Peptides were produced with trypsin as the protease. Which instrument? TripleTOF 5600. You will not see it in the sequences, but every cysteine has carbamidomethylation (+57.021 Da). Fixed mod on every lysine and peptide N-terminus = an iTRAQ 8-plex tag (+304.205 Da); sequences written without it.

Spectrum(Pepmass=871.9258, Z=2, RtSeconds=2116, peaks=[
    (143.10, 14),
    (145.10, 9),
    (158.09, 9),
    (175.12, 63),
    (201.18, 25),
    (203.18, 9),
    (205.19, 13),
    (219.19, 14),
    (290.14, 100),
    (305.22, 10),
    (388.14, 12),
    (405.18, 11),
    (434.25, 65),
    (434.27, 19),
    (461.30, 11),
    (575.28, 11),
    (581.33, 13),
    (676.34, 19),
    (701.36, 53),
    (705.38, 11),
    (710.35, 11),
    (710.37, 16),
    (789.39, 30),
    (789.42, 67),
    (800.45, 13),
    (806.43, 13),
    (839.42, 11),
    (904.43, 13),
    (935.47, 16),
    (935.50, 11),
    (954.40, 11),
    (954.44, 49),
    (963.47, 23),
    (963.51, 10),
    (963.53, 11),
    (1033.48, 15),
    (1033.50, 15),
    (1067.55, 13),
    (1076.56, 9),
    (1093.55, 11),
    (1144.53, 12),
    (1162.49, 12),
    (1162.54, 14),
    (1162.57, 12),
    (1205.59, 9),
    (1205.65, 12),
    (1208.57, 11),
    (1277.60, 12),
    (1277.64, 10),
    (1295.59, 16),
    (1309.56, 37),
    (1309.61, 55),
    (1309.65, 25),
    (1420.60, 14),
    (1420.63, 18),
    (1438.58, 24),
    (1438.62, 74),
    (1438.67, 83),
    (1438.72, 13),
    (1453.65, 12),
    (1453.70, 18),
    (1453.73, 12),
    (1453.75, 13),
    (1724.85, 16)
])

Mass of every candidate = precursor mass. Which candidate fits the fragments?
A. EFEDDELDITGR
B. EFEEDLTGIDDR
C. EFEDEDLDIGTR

EFEEDLTGIDDR (B). b and y ions matched to peaks: 7 for A, 15 for B and 9 for C.

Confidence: 99%
Identified fragments: [(290.14, "y2"), (789.42, "y7"), (434.25, "b1"), (175.12, "y1"), (1309.61, "y11"), (954.44, "b5"), (676.34, "y6"), (1453.70, "b10"), (710.37, "b3"), (1033.48, "y9"), (1162.54, "y10"), (1067.55, "b6"), (581.33, "b2"), (904.43, "y8"), (388.14, "y3-17"), (1144.53, "y10-18"), (405.18, "y3"), (839.42, "b4"), (575.28, "y5")]